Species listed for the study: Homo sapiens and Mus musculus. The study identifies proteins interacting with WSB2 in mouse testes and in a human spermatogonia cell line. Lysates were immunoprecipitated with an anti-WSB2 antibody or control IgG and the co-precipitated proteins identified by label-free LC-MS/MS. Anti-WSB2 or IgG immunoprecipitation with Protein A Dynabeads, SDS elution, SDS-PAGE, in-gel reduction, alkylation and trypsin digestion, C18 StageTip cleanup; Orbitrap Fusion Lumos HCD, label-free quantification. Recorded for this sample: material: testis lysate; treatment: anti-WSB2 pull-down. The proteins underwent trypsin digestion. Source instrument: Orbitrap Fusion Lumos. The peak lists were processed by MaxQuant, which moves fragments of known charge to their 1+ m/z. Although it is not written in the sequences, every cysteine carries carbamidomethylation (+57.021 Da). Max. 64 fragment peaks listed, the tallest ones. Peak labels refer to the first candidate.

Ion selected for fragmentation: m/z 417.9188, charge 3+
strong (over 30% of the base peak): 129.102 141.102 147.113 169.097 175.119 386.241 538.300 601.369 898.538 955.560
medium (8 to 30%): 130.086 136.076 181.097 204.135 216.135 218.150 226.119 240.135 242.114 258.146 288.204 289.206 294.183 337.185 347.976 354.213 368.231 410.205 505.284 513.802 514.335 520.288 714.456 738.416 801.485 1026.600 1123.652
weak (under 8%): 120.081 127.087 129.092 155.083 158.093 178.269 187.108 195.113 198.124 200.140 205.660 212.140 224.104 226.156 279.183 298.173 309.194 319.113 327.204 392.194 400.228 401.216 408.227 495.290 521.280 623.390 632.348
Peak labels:
127.09  internal-GP-CO
129.10  y1-H2O
130.09  y1-NH3
147.11  y1
155.08  internal-GP
169.10  b4-NH3++
198.12  internal-SK-H2O
200.14  y2-H2O
216.14  internal-SK
218.15  y2
224.10  internal-GPS-H2O
226.12  internal-PAG
226.16  b2
240.14  internal-PAA
242.11  internal-GPS
279.18  b3-H2O
337.19  b4-NH3
354.21  b4
368.23  y4-H2O
386.24  y4
410.21  internal-PAGPS
505.28  y11-NH3++
513.80  y11++
514.34  y5
520.29  b6-H2O
538.30  b6
601.37  y6
714.46  y7
738.42  b8
801.49  y8
898.54  y9
955.56  y10
1026.60  y11
1123.65  y12
Peptide call: KPAGPSISKPAAK [very high]
Mods: none
Monoisotopic mass: 1250.7347 Da
Matched intensity: 71%
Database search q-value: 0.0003